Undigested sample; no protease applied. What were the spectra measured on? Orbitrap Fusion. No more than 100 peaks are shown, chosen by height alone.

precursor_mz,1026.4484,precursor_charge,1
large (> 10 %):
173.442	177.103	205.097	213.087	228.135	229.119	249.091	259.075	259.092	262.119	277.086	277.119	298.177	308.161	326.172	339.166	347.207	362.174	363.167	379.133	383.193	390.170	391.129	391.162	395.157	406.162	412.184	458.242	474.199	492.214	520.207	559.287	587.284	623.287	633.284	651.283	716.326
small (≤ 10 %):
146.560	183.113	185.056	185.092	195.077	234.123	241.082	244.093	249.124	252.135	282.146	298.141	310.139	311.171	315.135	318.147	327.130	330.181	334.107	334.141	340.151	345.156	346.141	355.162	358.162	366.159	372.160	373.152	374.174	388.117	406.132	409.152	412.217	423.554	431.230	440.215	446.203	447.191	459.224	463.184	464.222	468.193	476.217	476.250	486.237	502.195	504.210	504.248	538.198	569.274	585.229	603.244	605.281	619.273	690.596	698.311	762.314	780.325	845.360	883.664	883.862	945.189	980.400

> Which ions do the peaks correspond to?
277.086 is b2; 390.170 is b3; 447.191 is b4; 504.210 is b5; 651.283 is b6; 780.325 is b7; 229.119 is y2-H2O; 358.162 is y3-H2O; 619.273 is y6-H2O; 213.087 is b2-CH4SO; 326.172 is b3-CH4SO; 383.193 is b4-CH4SO; 440.215 is b5-CH4SO; 587.284 is b6-CH4SO; 716.326 is b7-CH4SO; 762.314 is b7-H2O; 249.091 is a2; 362.174 is a3; 476.217 is a5; 623.287 is a6; 228.135 is IGG internal; 262.119 is GGF internal; 334.141 is GFE internal; 391.162 is GGFE internal; 406.162 is FEE internal; 463.184 is GFEE internal

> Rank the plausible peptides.
* M[Oxidation]EIGGFEEV 0.99

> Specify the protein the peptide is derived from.
Sodium/myo-inositol cotransporter (SLC5A3, P53794), residues 205 to 213.

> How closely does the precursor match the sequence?
Using the theoretical m/z of 1026.4448, one obtains an error of +3.5 ppm.